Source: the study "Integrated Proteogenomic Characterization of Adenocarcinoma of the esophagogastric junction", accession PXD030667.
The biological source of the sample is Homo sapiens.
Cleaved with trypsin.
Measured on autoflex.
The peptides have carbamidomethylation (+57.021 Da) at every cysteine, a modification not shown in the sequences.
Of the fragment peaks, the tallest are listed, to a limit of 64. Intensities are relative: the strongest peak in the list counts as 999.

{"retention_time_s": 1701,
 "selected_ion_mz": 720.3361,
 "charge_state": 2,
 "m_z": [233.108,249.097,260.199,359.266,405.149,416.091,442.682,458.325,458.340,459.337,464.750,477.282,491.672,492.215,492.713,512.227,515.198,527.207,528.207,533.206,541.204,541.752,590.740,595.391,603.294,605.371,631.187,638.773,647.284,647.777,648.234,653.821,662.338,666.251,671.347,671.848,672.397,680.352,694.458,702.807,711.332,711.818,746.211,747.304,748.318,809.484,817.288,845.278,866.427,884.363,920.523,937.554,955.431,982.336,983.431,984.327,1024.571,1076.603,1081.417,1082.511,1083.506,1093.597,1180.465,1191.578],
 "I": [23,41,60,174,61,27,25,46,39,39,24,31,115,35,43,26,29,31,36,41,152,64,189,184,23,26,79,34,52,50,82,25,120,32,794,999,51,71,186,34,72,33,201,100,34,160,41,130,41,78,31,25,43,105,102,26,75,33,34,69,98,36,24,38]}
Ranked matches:
1) [Gln->pyro-Glu]-QHS[Phospho]SQDVHVVLK: 98%
Molecular formula: C59H95N18O22P | Matched intensity: 83% | Cleavages seen: 10 of 11 | Species: Homo sapiens | Measured neutral mass: 1438.658 Da | Stretches of unproven order: Q1-H2
Annotated peaks: 260.20 -> y2, 359.27 -> y3, 458.34 -> y4, 595.39 -> y5, 694.46 -> y6, 809.48 -> y7, 937.55 -> y8, 1024.57 -> y9, 1191.58 -> y10, 249.10 -> b2, 416.09 -> b3, 631.19 -> b5, 746.21 -> b6, 845.28 -> b7, 982.34 -> b8, 491.67 -> b8^2+, 1081.42 -> b9, 541.20 -> b9^2+, 1180.47 -> b10, 590.74 -> b10^2+, 647.28 -> b11^2+, 920.52 -> y8-NH3, 1093.60 -> y10-H3PO4, 405.15 -> b4-H3PO4, 533.21 -> b5-H3PO4, 648.23 -> b6-H3PO4, 747.30 -> b7-H3PO4, 884.36 -> b8-H3PO4, 442.68 -> b8-H3PO4^2+, 983.43 -> b9-H3PO4, 492.22 -> b9-H3PO4^2+, 1082.51 -> b10-H3PO4, 541.75 -> b10-H3PO4^2+, 638.77 -> b11-NH3^2+, 817.29 -> a7, 671.35 -> p-H3PO4^2+, 711.33 -> p-H2O^2+, 711.82 -> p-NH3^2+, 492.71 -> b9-H3PO4^2+ isotope, 671.85 -> p-H3PO4^2+ isotope